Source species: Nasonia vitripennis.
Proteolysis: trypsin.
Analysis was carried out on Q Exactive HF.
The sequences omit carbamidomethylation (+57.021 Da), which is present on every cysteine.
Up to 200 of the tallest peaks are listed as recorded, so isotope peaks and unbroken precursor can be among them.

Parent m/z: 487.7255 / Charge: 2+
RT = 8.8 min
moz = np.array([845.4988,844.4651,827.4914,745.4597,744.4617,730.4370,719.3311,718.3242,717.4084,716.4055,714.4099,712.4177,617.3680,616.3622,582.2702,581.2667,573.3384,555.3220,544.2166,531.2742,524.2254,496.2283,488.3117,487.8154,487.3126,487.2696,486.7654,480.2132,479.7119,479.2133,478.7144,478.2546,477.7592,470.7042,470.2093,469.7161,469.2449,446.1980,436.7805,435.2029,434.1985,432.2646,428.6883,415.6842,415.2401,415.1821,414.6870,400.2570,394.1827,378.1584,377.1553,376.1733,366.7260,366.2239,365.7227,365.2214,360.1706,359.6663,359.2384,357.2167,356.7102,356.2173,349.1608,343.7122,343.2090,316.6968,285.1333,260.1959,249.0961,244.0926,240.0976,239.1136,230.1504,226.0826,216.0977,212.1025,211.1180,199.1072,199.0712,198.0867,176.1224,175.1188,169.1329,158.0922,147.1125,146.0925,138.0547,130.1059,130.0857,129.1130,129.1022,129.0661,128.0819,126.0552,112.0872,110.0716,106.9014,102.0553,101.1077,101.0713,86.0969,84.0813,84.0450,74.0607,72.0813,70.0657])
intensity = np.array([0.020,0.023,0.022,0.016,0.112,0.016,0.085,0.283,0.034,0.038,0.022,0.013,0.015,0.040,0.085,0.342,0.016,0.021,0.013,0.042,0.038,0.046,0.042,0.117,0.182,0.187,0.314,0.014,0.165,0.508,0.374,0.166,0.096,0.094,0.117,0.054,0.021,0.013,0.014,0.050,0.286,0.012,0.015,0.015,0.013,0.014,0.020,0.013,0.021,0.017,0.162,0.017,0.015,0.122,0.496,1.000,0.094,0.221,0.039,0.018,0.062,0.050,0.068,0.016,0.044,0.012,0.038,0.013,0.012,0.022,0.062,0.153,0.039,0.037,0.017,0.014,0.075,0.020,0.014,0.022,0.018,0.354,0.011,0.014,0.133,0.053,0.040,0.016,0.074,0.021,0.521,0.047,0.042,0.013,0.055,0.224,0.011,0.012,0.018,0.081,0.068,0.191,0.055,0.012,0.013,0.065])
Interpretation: QQHFGSDR
Reliability: 98%
PTMs: none; Elemental formula: C40H59N15O14; Monoisotopic mass: 973.4366 Da; Error: -0.1 ppm; Intensity explained: 41%; Order taken from the database: G5-D7
Fragment ions:
  479.2133 p-NH3 2+
  478.7144 p-H2O 2+
  175.1188 y1
  581.2667 y5
  434.1985 y4
  718.3242 y6
  110.0716 immonium H
  359.6663 y6 2+
  479.7119 p-NH3 2+ M+1
  377.1553 b3-NH3
  239.1136 b2-H2O
  360.1706 y6 2+ M+1
  719.3311 y6 M+1
  582.2702 y5 M+1
  101.0713 a1
  240.0976 b2-NH3
  84.0450 immonium Q-NH3
  112.0872 immonium R-NH3
  435.2029 y4 M+1
  285.1333 internal-HF
  524.2254 b4-NH3
  129.1130 immonium R
  394.1827 b3
  414.6870 y7-H2O 2+
  176.1224 y1 M+1
  378.1584 b3-NH3 M+1
  376.1733 b3-H2O
  415.6842 y7-NH3 2+ M+1
  415.1821 y7-NH3 2+
  480.2132 p-NH3 2+ M+2
  158.0922 y1-NH3